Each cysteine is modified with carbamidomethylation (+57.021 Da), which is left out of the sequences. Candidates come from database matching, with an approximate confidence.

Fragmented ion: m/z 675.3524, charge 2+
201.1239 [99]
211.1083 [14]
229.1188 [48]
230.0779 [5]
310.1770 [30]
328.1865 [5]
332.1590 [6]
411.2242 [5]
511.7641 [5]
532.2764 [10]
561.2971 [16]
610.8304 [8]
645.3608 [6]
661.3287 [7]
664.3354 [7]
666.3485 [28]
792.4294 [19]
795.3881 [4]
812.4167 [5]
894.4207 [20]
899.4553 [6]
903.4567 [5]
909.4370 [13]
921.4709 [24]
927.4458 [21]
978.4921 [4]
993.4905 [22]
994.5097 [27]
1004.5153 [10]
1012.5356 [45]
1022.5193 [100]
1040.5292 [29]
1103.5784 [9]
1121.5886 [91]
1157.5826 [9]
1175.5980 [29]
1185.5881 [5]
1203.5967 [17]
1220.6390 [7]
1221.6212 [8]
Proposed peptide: no reliable match

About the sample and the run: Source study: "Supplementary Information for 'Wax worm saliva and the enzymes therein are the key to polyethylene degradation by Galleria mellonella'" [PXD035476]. The biological material was derived from Galleria mellonella. The digestion used trypsin. Instrument used: Q Exactive HF.